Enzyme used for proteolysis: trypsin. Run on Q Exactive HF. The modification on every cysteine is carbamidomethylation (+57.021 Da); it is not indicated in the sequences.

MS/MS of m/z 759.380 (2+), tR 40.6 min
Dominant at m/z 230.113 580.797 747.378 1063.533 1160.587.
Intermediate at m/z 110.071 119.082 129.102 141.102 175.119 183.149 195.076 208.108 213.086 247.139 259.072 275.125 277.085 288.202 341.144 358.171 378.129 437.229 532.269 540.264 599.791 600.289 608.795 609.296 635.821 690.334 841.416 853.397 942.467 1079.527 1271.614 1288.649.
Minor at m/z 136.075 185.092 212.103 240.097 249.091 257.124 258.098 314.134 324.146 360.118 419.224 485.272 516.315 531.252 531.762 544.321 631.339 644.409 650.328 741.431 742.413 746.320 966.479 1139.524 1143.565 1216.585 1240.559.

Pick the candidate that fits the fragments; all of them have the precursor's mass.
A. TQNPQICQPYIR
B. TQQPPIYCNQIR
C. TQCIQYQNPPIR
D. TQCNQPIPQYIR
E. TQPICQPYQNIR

B; TQQPPIYCNQIR. Number of matched b and y ions: 4 for A, 12 for B, 4 for C, 4 for D and 5 for E.

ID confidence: almost certain
Annotation:
| m/z | ion |
|---|---|
| 136.075 | imm Y |
| 175.119 | y1 |
| 212.103 | b2-H2O |
| 213.086 | b2-NH3 |
| 230.113 | b2 |
| 257.124 | int. QQ |
| 288.202 | y2 |
| 341.144 | b3-NH3 |
| 358.171 | b3 |
| 532.269 | y8²⁺ |
| 580.797 | y9²⁺ |
| 690.334 | y5 |
| 853.397 | y6 |
| 966.479 | y7 |
| 1063.533 | y8 |
| 1143.565 | y9-NH3 |
| 1160.587 | y9 |
| 1271.614 | y10-NH3 |
| 1288.649 | y10 |